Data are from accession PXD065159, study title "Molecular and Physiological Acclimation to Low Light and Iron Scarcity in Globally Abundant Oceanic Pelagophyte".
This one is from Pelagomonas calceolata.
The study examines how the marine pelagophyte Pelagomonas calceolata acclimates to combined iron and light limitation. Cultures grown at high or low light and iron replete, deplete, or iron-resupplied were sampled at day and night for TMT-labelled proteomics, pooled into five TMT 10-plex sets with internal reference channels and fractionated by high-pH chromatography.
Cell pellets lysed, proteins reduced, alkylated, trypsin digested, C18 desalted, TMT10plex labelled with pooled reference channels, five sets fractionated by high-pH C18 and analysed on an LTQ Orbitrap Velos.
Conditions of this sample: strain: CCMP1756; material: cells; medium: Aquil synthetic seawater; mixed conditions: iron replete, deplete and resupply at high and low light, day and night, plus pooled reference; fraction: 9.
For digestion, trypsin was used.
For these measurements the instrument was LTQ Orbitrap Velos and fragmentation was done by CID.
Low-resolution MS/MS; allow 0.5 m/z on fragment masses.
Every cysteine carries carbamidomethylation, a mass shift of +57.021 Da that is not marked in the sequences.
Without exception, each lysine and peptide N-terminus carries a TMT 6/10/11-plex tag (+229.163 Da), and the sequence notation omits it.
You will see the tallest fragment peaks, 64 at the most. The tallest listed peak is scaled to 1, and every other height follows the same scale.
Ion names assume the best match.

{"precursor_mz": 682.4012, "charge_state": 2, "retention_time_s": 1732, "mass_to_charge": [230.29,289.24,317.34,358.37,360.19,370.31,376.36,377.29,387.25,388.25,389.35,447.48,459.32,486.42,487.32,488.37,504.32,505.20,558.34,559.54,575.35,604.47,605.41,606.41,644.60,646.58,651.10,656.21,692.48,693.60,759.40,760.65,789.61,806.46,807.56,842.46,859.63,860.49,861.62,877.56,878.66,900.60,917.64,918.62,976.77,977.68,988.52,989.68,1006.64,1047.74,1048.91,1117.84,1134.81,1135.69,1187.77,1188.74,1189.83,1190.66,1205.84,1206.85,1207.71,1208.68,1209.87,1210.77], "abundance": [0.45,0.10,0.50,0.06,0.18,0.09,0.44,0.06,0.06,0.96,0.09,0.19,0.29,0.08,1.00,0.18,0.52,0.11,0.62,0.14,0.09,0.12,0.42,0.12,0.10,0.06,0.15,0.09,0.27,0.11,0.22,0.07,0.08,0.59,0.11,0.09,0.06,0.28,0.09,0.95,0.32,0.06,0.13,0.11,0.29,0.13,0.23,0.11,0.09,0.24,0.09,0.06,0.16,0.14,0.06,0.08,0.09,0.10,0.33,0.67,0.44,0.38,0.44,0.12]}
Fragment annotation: 376.36 y1, 447.48 y2, 504.32 y3, 605.41 y4, 692.48 y5, 806.46 y6, 877.56 y7, 1047.74 y9, 317.34 b1, 388.25 b2, 487.32 b3, 558.34 b4, 759.40 b6, 860.49 b7, 917.64 b8, 988.52 b9, 358.37 y1-H2O, 486.42 y3-H2O, 859.63 y7-H2O, 370.31 b2-H2O, 842.46 b7-H2O, 900.60 b8-NH3, 289.24 a1, 360.19 a2, 459.32 a3, 377.29 y1 iso1, 389.35 b2 iso1, 488.37 b3 iso1, 505.20 y3 iso1, 606.41 y4 iso1, 693.60 y5 iso1, 807.56 y6 iso1, 861.62 b7 iso1, 878.66 y7 iso1, 989.68 b9 iso1, 1048.91 y9 iso1
Match: SAVANSTGAK [0.99]
PTMs: only the fixed ones | Molecular formula: C52[13C]8H104N14[15N]2O19 | Theoretical neutral mass: 1362.7873 Da | Precursor error: +0.4 ppm | Backbone bonds with an ion: 9 of 9 | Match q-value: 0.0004 | Protein: STAS domain-containing protein (PECAL_4P20290, A0A8J2SWP3) | Order not fixed by the main ion series: none